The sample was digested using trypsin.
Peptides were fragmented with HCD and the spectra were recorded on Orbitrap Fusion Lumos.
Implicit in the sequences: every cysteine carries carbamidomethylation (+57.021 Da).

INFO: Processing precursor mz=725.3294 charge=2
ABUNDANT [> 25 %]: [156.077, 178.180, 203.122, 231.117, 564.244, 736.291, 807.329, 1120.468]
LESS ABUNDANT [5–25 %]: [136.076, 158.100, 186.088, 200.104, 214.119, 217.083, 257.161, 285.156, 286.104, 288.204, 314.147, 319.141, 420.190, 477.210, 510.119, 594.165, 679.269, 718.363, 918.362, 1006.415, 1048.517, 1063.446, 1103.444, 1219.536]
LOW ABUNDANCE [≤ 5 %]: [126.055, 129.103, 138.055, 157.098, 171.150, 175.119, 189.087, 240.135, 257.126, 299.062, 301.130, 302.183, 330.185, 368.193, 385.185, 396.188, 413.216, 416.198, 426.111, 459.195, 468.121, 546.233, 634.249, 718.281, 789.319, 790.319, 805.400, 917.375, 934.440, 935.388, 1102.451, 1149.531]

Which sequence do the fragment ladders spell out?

A precursor at m/z 725.3294 with charge 2+ means a neutral mass of 1448.644 Da.

Stepping through the y ions from the C-terminus, beginning from water plus a proton (19.018):
y1 156.077: +137.059 = H
y2 319.141: +163.064 = Y
y3 420.190: +101.049 = T
y4 477.210: +57.020 = G
y5 564.244: +87.034 = S
y6 679.269: +115.025 = D
y7 736.291: +57.022 = G
y8 807.329: +71.038 = A
y9 935.388: +128.059 = Q
y? 1063.446: +128.058 = a gap, perhaps Q, or A + G
y? 1120.468: +57.022 = G
y? 1219.536: +99.068 = V
Going from the last y ion to the whole peptide (MH+): 230.12 = a gap, perhaps M + V

b ions read from the N-terminal end; the starting point is a proton (1.007):
b2 231.117: +230.110 = a gap, perhaps E + T, or M + V
b3 330.185: +99.068 = V

So far the sequence reads <230.110>VG<128.058>QAGDSGTYH, with masses in place of the unread parts.

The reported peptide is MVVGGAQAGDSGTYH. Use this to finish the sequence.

MV weighs 230.109, for the gap of 230.110.
GA weighs 128.059, for the gap of 128.058.
Total: 1448.635 Da calculated, 1448.644 Da from the precursor.

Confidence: very high, 99%
Interpreted peaks: VG-CO internal at 129.103; Imm-Y at 136.076; y_1 at 156.077; VG internal at 157.098; GGA internal at 186.088; AQ internal at 200.104; a_2 at 203.122; VGG internal at 214.119; b_2 at 231.117; GAQ internal at 257.126; VGGA internal at 285.156; y_2-H2O at 301.130; GGAQ internal at 314.147; y_2 at 319.141; b_3 at 330.185; y_3 at 420.190; y_4-H2O at 459.195; y_4 at 477.210; y_5-H2O at 546.233; y_5 at 564.244; y_6 at 679.269; y_7-H2O at 718.281; y_7 at 736.291; y_8-H2O at 789.319; y_8 at 807.329; y_9-H2O at 917.375; y_9-NH3 at 918.362; y_9 at 935.388; y_11 at 1063.446; y_12-H2O at 1102.451; y_12-NH3 at 1103.444; y_12 at 1120.468; y_13 at 1219.536